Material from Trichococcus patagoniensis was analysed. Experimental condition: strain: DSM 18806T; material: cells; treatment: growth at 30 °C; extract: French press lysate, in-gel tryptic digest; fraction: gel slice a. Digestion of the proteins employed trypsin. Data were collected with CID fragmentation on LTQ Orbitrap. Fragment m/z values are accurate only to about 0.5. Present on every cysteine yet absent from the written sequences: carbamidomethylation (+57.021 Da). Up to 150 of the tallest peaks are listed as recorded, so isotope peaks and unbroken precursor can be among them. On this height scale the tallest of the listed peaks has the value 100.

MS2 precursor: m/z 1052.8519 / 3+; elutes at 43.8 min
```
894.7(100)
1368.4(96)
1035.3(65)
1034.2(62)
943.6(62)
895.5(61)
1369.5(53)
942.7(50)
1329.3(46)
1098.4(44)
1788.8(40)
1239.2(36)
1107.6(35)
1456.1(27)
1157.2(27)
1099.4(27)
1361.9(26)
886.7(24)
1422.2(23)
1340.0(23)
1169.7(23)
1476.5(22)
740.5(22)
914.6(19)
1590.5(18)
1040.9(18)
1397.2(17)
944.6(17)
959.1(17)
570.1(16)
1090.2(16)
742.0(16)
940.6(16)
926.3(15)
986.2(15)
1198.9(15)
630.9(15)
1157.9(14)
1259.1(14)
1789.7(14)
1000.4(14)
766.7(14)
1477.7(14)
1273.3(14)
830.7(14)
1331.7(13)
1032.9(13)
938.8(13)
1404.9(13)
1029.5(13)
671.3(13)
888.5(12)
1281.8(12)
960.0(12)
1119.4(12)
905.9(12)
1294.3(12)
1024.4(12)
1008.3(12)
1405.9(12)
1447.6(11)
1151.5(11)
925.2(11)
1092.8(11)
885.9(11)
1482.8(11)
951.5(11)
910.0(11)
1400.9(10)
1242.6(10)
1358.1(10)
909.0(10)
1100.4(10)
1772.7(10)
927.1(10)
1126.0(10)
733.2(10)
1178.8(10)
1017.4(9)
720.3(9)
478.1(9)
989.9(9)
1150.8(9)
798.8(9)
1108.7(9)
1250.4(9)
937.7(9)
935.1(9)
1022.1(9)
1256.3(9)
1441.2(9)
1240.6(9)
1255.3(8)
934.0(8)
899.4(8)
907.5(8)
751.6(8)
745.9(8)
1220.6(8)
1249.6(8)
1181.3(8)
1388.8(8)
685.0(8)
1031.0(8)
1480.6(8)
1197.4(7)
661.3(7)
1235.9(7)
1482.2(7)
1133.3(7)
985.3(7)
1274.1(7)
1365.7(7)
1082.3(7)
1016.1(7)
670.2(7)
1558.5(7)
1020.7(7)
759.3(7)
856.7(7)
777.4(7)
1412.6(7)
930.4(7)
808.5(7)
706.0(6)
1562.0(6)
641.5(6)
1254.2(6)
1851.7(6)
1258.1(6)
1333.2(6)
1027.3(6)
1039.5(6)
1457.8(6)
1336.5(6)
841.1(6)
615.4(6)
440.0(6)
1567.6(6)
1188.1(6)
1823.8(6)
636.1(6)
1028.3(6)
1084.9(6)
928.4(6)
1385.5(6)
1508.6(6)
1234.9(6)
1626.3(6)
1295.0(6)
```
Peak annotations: 478.1: y4 | 742.0: y6 +TY | 1157.2: y10 | 1329.3: y12 +GD | 1476.5: y13 +F | 1590.5: y14 +N | 1788.8: y16 +PT | 894.7: y16²⁺ | 959.1: y17²⁺ +E | 1188.1: y21²⁺ | 1358.1: y24²⁺ +QPD | 1422.2: y25²⁺ +K | 986.2: y26³⁺ +I | 570.1: b5 | 1239.2: b11 | 1368.4: b12 +E | 733.2: b13²⁺ +P | 942.7: b17²⁺ | 1000.4: b18²⁺ +D | 1107.6: b20²⁺ +TI | 1340.0: b24²⁺ | 1456.1: b26²⁺ +MT | 925.2: y8-H2O | 1255.3: y11-NH3 | 1035.3: b10-H2O | 1098.4: b20-H2O²⁺ | 1369.5: b12 iso1 | 1477.7: y13 iso1 | 1789.7: y16 iso1
Candidate: ISIKQPDGTLWEPTNFGDTISNTYMTAR
Confidence: 99%
Elemental formula: C139H214N36O46S | Explained intensity: 39% | Bond coverage: 17 of 27 | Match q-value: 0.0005 | Source protein: Penicillin-binding protein (C8U37_109114, A0A2T5IKJ1) | Location: 544-571